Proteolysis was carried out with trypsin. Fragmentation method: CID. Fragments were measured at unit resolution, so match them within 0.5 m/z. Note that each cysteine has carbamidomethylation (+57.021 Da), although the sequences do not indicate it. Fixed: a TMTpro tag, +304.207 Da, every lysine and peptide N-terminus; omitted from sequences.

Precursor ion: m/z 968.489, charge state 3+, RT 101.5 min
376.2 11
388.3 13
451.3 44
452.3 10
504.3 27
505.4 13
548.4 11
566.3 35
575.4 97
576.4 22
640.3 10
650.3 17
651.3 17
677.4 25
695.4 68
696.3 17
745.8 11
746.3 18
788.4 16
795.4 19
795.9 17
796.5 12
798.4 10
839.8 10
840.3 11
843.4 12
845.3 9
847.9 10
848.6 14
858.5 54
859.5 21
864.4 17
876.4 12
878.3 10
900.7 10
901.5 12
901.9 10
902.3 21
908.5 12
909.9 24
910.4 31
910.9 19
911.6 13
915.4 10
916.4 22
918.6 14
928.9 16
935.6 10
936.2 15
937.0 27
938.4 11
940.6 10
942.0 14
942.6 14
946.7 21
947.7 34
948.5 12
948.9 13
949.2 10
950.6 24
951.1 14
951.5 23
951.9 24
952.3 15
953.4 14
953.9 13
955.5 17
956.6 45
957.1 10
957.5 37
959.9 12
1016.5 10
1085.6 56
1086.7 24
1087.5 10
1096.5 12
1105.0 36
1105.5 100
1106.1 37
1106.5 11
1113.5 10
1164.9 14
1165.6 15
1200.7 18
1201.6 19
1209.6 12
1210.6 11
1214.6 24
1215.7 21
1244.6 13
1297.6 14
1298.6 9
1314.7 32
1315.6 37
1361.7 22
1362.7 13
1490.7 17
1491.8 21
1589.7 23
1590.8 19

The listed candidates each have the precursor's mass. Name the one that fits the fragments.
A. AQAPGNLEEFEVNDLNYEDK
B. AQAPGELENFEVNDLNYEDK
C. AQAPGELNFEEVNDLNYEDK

Result: A, AQAPGNLEEFEVNDLNYEDK. Count of matched b and y ions: 19 for A, 17 for B and 15 for C.

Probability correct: 99%
Assigned peaks:
451.3  y1
566.3  y2
695.4  y3
858.5  y4
1314.7  y8
376.2  b1
504.3  b2
575.4  b3
956.6  b7
1214.6  b9
1361.7  b10
1490.7  b11
1589.7  b12
795.4  b12 2+
1105.5  b17 2+
677.4  y3-H2O
955.5  y5-NH3
1297.6  y8-NH3
843.4  b6 or b13-H2O 2+
909.9  y12 2+ or b14 2+
1085.6  y6 or b8
1200.7  y7 or y18 2+
452.3  y1 isotope
576.4  b3 isotope
696.3  y3 isotope
859.5  y4 isotope
1215.7  b9 isotope
1298.6  y8-NH3 isotope
1362.7  b10 isotope
1590.8  b12 isotope